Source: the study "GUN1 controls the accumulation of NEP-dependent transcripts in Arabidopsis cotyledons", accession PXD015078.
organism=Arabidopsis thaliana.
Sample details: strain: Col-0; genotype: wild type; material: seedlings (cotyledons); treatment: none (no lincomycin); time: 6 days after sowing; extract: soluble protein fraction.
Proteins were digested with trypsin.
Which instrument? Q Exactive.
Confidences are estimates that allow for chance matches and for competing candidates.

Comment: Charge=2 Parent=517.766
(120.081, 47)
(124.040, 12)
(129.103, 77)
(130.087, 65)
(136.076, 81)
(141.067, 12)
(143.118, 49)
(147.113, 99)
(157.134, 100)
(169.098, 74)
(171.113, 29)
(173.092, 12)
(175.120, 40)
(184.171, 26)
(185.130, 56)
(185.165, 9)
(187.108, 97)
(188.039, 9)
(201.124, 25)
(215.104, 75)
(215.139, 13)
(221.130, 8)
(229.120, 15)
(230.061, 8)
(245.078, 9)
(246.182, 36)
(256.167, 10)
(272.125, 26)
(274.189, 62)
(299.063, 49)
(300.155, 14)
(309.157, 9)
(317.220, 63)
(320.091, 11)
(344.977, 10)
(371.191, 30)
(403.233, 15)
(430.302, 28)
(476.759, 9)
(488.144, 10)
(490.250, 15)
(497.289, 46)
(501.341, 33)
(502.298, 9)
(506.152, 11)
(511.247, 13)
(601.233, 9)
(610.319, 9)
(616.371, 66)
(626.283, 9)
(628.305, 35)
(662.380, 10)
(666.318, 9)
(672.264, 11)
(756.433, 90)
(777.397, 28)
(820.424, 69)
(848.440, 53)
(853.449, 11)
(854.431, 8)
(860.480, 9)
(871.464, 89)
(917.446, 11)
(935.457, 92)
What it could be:
1) VDGM[Oxidation]DALAVK (prob. 99%)
PTMs: oxidation on M4 | Formula: C43H75N11O16S | Monoisotopic mass: 1033.5114 Da | Bond coverage: 9 of 9 | Measured neutral mass: 1033.517 Da
Interpreted peaks:
129.103,y_1-H2O
130.087,y_1-NH3
147.113,y_1
187.108,a_2
215.104,b_2
246.182,y_2
256.167,internal-ALA
272.125,b_3
300.155,internal-DAL
317.220,y_3
320.091,internal-DGM[Oxidation]
371.191,internal-DALA
430.302,y_4
501.341,y_5
616.371,y_6
756.433,y_8-CH4SO
820.424,y_8
917.446,y_9-H2O
935.457,y_9